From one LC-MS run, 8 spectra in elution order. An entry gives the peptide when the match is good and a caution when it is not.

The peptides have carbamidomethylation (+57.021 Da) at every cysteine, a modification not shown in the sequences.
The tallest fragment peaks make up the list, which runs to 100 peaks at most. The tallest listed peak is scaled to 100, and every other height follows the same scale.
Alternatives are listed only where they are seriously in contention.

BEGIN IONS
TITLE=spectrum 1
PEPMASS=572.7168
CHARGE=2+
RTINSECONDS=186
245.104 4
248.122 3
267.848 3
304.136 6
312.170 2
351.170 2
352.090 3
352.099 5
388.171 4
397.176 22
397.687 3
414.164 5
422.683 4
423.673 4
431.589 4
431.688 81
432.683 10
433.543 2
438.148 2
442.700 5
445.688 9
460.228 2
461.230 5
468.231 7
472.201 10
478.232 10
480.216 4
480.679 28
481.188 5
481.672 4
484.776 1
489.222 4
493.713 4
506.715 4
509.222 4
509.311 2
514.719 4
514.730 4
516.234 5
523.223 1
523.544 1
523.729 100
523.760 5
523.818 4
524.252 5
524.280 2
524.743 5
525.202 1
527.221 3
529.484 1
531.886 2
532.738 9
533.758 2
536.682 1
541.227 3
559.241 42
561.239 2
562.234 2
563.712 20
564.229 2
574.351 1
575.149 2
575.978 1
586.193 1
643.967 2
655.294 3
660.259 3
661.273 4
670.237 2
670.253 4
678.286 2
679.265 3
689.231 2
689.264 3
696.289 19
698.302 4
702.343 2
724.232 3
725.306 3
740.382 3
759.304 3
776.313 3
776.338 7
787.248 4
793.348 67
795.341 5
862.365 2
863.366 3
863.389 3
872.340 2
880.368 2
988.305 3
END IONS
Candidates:
1. SPS(ph)PHSCHR (firm, 98%)
Error: -7.9 ppm; Matched intensity: 63%; Bonds covered: 6 of 8; Protein match: Tumor necrosis factor alpha-induced protein 3 (TNFAIP3, P21580); Organism: Homo sapiens; Observed mass: 1143.419 Da
Peak annotations:
- y2 +HR, 312.170
- y3 +C, 472.201
- y4 +S, 559.241
- y5 +H, 696.289
- y6 +P, 793.348
- y6++, 397.176
- y7++ +S(ph), 480.679
- b3 +SPS(ph), 352.090
- b5 +PH, 586.193
- y4-H2O, 541.227
- y5-H2O, 678.286
- y5-NH3, 679.265
- y6-NH3, 776.338
- y6-H2O++, 388.171
- y7-H3PO4, 862.365
- y7-H3PO4++, 431.688
- y8-H3PO4++, 480.216
- b4-H3PO4, 351.170
- b8-H3PO4, 872.340
- prec-H3PO4++, 523.729
- prec-H2O++, 563.712

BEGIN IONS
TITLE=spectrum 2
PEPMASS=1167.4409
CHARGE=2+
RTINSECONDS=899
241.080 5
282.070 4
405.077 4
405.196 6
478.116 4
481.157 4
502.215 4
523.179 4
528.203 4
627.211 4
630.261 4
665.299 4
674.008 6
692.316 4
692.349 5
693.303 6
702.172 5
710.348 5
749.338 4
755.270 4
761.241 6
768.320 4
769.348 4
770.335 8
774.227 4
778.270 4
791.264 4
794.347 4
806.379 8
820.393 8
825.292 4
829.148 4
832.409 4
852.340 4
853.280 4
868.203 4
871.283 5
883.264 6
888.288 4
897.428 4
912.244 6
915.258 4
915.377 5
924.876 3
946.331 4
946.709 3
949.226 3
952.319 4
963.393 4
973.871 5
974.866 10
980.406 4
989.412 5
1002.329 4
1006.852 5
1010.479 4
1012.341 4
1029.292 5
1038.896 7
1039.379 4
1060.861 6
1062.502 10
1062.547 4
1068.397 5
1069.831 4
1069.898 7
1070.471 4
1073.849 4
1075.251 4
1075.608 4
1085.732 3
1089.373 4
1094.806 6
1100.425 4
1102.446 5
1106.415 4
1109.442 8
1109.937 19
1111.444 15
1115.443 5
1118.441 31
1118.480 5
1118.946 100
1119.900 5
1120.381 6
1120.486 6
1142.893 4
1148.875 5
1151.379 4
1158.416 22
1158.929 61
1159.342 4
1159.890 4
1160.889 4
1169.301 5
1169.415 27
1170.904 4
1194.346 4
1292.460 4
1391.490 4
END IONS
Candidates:
1. EEEEDEQEAS(ph)EEKASEEEK (fair, 80%)
2. EEEEDEQEASEEKAS(ph)EEEK (speculative, 10%)
Protein match: Protein Z-dependent protease inhibitor (SERPINA10, Q9UK55); Organism: Homo sapiens; Observed mass: 2332.867 Da
Peak annotations (top candidate):
- y3 +EEK, 405.196
- y6 +ASE, 692.316
- y7 +K, 820.393
- y16++, 973.871
- b6, 761.241
- b9 +QEA, 1089.373
- y16-H3PO4++, 924.876
- y17-H3PO4++, 989.412
- b2-H2O, 241.080
- b7-H2O, 871.283
- prec-H3PO4++, 1118.441
- prec-H2O++, 1158.416
- prec-NH3++, 1158.929

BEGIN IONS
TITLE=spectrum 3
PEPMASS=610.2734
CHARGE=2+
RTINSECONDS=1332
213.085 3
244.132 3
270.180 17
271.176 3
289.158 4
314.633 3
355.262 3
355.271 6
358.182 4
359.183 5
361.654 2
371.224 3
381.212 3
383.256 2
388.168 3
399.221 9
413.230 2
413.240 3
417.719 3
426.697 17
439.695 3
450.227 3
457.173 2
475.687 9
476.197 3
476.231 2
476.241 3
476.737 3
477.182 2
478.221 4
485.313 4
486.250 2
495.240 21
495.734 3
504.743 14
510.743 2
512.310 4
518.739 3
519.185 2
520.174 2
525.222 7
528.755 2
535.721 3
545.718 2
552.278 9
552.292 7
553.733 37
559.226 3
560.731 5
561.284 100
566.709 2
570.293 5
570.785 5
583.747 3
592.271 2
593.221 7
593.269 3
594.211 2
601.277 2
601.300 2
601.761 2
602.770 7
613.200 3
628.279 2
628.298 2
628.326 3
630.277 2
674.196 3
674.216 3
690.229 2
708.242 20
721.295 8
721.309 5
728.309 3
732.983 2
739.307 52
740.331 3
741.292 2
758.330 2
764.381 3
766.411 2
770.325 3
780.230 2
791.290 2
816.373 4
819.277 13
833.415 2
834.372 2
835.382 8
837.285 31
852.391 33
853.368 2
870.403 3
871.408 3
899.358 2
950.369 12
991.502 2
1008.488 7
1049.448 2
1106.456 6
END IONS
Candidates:
1. LGVIEDHS(ph)NR (firm, 99%)
Error: -5.9 ppm; Matched intensity: 65%; Bonds covered: 7 of 9; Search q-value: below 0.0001; Observed mass: 1218.532 Da
Peak annotations:
- y2 +NR, 289.158
- y4 +HS(ph), 593.221
- y5 +D, 708.242
- y6 +E, 837.285
- y7 +I, 950.369
- y7++, 475.687
- y8++ +V, 525.222
- y9 +G, 1106.456
- y9++, 553.733
- b3 +LGV, 270.180
- b5 +IE, 512.310
- y3-H3PO4, 358.182
- y4-H3PO4, 495.240
- y5-H2O, 690.229
- y6-H3PO4, 739.307
- y6-H2O, 819.277
- y7-H3PO4, 852.391
- y7-H3PO4++, 426.697
- y8-H3PO4++, 476.231
- y9-H3PO4, 1008.488
- y9-H3PO4++, 504.743
- b8-H3PO4, 833.415
- prec-H3PO4++, 561.284
- prec-NH3++, 601.761
- GVIE internal, 399.221
- y8-H3PO4++ isotope, 476.737

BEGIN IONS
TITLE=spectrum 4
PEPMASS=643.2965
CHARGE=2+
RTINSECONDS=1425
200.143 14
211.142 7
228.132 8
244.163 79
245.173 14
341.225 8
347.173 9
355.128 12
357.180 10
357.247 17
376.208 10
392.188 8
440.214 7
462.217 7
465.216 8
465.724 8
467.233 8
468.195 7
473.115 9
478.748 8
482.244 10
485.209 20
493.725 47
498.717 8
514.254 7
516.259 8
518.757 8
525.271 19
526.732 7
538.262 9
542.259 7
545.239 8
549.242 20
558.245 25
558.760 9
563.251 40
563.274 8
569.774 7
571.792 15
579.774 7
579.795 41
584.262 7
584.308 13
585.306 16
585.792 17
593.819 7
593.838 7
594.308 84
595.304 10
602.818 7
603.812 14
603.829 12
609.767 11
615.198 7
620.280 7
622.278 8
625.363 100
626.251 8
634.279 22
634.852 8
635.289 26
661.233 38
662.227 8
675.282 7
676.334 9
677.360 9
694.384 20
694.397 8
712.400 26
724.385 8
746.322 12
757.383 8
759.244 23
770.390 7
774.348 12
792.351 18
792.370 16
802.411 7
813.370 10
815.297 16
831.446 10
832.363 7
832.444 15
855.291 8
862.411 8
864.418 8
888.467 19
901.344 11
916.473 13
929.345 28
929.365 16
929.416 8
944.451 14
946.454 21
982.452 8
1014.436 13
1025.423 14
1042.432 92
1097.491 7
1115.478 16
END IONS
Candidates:
1. GIEGHS(ph)PGNLPK (firm, 99%)
Error: -6.2 ppm; Matched intensity: 51%; Bonds covered: 8 of 11; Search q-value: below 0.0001; Protein match: Zinc finger C2HC domain-containing protein 1A (ZC2HC1A, Q96GY0); Organism: Homo sapiens; Observed mass: 1284.578 Da
Peak annotations:
- y2 +PK, 244.163
- y3 +L, 357.247
- y6 +PGN, 625.363
- y7 +S(ph), 792.370
- y8 +H, 929.416
- y8++, 465.216
- y9++ +G, 493.725
- y10 +E, 1115.478
- y10++, 558.245
- b4, 357.180
- b6 +HS(ph), 661.233
- b8 +PG, 815.297
- b9 +N, 929.345
- b10 +L, 1042.432
- y7-H3PO4, 694.384
- y7-H2O, 774.348
- y8-H3PO4, 831.446
- y9-H3PO4, 888.467
- y9-NH3++, 485.209
- y10-H2O, 1097.491
- y10-H2O++, 549.242
- b6-H3PO4, 563.251
- b10-H3PO4, 944.451
- b10-NH3, 1025.423
- a10, 1014.436
- prec-H3PO4++, 594.308
- prec-H2O++, 634.279
- LP internal, 211.142
- NL internal, 228.132

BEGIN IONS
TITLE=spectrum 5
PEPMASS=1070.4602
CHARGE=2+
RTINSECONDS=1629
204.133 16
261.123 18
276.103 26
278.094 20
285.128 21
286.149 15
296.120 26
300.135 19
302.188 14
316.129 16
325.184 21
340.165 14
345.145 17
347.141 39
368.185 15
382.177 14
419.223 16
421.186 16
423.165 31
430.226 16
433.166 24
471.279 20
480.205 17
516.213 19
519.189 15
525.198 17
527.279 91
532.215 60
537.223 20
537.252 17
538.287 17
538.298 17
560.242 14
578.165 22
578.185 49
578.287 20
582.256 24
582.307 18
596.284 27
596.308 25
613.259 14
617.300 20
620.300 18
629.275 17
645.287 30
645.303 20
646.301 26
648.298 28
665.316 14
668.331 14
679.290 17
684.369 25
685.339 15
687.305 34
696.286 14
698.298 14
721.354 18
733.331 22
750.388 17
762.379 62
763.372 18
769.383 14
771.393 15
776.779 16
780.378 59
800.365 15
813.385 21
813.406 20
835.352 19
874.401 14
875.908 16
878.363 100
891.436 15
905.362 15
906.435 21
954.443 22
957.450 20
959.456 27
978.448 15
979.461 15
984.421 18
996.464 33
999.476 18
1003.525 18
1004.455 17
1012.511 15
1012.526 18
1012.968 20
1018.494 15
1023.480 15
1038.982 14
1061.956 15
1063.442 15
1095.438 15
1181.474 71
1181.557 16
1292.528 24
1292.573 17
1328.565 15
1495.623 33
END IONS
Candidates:
1. M(ox)QAGQISVQSSEPSS(ph)PEPGK (good, 90%)
2. M(ox)QAGQISVQSSEPS(ph)SPEPGK (speculative, 5%)
Error: -6.2 ppm; Matched intensity: 32%; Bonds covered: 9 of 19; Protein match: Zinc finger E-box-binding homeobox 1 (ZEB1, P37275); Organism: Homo sapiens; Observed mass: 2138.906 Da
Peak annotations (top candidate):
- y2 +GK, 204.133
- y4 +EP, 430.226
- y5 +P, 527.279
- y8 +PSS(ph), 878.363
- y11 +SSE, 1181.474
- y14 +SVQ, 1495.623
- b2 +M(ox)Q, 276.103
- b3 +A, 347.141
- b5 +GQ, 532.215
- b6 +I, 645.303
- b9 +SVQ, 959.456
- y6-H3PO4, 596.308
- y8-H3PO4, 780.378
- y10-H3PO4, 996.464
- y13-NH3++, 696.286
- b7-CH4SO, 668.331
- b8-H2O, 813.385
- prec-NH3++, 1061.956
- PSS(ph)PE internal, 578.185

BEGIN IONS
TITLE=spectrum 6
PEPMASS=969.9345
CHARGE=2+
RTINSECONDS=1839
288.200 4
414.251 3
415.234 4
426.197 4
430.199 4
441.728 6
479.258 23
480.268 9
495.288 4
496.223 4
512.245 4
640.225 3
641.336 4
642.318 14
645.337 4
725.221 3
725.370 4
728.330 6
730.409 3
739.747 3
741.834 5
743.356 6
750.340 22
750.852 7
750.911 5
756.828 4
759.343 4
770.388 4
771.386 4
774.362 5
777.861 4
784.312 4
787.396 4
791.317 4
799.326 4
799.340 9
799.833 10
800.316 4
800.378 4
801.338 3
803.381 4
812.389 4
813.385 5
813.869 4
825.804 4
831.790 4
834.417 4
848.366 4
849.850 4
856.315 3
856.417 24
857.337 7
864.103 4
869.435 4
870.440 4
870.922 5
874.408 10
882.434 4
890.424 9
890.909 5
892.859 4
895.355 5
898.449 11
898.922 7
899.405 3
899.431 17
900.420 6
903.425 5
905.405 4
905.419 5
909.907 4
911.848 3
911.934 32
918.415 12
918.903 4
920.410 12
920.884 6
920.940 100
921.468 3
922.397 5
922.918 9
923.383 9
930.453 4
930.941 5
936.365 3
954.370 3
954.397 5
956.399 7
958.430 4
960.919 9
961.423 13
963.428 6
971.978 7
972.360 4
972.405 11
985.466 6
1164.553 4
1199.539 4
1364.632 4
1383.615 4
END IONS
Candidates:
1. ELVHYQQSPGEDTS(ph)LR (fair, 75%)
2. ELVHYQQSPGEDT(ph)SLR (speculative, 25%)
Protein match: Unconventional myosin-Vb (MYO5B, Q9ULV0); Organism: Homo sapiens; Observed mass: 1937.854 Da
Peak annotations (top candidate):
- y2 +LR, 288.200
- y6, 800.316
- y7 +G, 857.337
- y8 +P, 954.397
- y13++, 799.340
- y15++ +LV, 905.419
- b4, 479.258
- b5 +Y, 642.318
- b6 +Q, 770.388
- b7 +Q, 898.449
- b8 +S, 985.466
- b12, 1383.615
- y8-H3PO4, 856.417
- y8-H2O, 936.365
- y13-H3PO4++, 750.340
- a7, 870.440
- prec-H3PO4++, 920.940
- prec-H2O++, 960.919
- prec-NH3++, 961.423

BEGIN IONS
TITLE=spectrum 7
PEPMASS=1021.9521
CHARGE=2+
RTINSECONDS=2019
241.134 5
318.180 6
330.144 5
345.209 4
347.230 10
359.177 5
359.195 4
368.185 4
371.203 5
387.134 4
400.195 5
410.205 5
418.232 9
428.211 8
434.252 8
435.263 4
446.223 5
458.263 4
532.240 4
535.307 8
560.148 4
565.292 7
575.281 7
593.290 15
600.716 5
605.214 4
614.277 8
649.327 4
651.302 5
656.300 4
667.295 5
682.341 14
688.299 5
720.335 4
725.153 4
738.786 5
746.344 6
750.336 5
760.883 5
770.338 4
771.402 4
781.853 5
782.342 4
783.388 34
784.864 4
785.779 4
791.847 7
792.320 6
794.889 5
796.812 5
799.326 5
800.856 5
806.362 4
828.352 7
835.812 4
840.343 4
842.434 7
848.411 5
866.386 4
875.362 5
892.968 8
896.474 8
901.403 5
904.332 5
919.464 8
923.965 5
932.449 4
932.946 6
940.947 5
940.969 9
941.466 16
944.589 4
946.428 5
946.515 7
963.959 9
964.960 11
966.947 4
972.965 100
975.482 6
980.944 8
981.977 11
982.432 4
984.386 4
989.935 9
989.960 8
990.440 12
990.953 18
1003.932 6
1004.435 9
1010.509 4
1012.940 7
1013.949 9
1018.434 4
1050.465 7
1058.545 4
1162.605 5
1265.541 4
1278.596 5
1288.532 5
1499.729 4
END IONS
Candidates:
1. KETSFGSS(ph)ENITM(ox)TSLSK (fair, 65%)
2. KETSFGS(ph)SENITM(ox)TSLSK (speculative, 35%)
Protein match: Synergin gamma (SYNRG, Q9UMZ2); Organism: Homo sapiens; Observed mass: 2041.890 Da
Peak annotations (top candidate):
- y3 +LSK, 347.230
- y5 +TS, 535.307
- y6 +M(ox), 682.341
- y7 +T, 783.388
- y8 +I, 896.474
- y9 +N, 1010.509
- b3 +KET, 359.195
- b4 +S, 446.223
- b5 +F, 593.290
- b8 +GSS(ph), 904.332
- y9-CH4SO, 946.515
- y11-H2O, 1288.532
- y12-H2O++, 688.299
- b4-H2O, 428.211
- b5-H2O, 575.281
- b8-H3PO4, 806.362
- b14-NH3++, 796.812
- a5, 565.292
- prec-H3PO4++, 972.965
- prec-H2O++, 1012.940

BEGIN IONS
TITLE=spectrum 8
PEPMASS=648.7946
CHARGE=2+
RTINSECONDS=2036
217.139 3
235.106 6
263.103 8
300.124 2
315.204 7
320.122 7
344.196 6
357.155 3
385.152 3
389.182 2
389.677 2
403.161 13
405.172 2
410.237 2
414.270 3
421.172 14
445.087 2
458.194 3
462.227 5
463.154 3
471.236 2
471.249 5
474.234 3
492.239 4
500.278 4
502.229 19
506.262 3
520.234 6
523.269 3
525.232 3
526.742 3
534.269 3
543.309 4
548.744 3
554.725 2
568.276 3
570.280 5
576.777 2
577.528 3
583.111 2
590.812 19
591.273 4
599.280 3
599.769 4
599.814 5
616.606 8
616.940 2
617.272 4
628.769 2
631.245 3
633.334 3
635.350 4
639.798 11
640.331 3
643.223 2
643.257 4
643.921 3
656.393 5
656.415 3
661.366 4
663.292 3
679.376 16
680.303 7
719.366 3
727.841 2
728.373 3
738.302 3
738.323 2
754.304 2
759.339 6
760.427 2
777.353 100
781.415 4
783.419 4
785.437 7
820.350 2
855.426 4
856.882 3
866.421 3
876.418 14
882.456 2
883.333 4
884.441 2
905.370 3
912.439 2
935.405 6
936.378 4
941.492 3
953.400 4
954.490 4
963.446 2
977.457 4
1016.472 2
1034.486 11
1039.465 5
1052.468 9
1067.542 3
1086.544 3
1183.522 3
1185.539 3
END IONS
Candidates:
1. LGSSS(ph)EIEVPAK (tentative, 60%)
2. LGSS(ph)SEIEVPAK (speculative, 30%)
Protein match: MICOS complex subunit MIC27 (APOOL, Q6UXV4); Organism: Homo sapiens; Observed mass: 1295.575 Da
Peak annotations (top candidate):
- y3 +PAK, 315.204
- y4 +V, 414.270
- y5 +E, 543.309
- y6 +I, 656.393
- y7 +E, 785.437
- y9 +SS(ph), 1039.465
- y9++, 520.234
- y11 +GS, 1183.522
- b7, 754.304
- b8 +E, 883.333
- y8-NH3, 935.405
- y9-H3PO4, 941.492
- y9-H3PO4++, 471.249
- b9-H3PO4, 884.441
- prec-H3PO4++, 599.814
- prec-H2O++, 639.798

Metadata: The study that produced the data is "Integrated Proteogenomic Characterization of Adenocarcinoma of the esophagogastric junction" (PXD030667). Origin (species): Homo sapiens. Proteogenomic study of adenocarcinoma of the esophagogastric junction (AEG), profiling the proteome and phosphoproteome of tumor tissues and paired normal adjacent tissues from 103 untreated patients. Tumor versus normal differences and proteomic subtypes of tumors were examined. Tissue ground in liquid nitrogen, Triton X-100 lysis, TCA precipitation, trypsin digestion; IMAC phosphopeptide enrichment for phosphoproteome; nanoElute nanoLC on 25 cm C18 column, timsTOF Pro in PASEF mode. Enzymatic digestion was performed using trypsin.